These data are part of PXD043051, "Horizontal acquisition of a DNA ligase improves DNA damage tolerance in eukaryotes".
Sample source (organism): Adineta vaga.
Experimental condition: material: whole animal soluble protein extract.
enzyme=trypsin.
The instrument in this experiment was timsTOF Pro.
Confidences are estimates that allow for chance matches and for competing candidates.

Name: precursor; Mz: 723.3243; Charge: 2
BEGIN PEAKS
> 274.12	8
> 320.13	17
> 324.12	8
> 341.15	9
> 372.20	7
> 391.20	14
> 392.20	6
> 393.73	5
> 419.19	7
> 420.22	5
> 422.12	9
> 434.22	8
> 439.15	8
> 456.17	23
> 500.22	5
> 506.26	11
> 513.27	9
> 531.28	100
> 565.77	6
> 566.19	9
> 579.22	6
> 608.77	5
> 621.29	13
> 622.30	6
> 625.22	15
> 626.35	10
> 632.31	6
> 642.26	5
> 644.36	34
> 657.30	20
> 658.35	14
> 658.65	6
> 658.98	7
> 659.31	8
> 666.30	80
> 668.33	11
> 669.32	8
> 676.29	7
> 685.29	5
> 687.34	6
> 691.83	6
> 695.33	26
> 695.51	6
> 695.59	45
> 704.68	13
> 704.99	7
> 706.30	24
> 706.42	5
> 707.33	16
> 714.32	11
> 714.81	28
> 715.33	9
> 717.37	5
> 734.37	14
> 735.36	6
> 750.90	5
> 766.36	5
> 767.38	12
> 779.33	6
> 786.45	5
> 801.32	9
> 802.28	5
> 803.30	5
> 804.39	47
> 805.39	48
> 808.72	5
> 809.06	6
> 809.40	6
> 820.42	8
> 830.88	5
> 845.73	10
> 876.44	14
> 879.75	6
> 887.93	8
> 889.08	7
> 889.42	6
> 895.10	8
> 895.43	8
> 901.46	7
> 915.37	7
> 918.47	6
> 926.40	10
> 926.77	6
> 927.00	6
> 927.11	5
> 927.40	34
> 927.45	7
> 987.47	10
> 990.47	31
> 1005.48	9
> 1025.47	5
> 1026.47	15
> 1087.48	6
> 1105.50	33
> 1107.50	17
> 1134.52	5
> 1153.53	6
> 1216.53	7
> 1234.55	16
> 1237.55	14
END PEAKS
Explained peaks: 274.12 int. C[+57.0215]L, 324.12 b3-NH3, 341.15 b3, 434.22 y4, 439.15 b4-NH3, 456.17 b4, 500.22 int. C[+57.0215]LPE, 513.27 y5-H2O, 531.28 y5, 608.77 y10-H2O^2+, 625.22 b5-NH3, 626.35 y6-H2O, 642.26 b5, 644.36 y6, 657.30 y11-H2O^2+, 666.30 y11^2+, 714.32 prec-H2O^2+, 714.81 prec-NH3^2+, 801.32 int. PEDWC[+57.0215]L, 802.28 b6, 804.39 y7, 805.39 y7 M+1, 915.37 b7, 990.47 y8, 1087.48 y9-H2O, 1105.50 y9, 1216.53 y10-H2O, 1234.55 y10
Top hit: NPEDWC[+57.0215]LPEGTK - secure
Modifications: carbamidomethylation on C6
Monoisotopic mass: 1444.6293 Da
Explained intensity: 47%
Backbone bonds with an ion: 8 of 11
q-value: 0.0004
Measured neutral mass: 1444.634 Da
Residues whose order the peaks leave open: E9-K12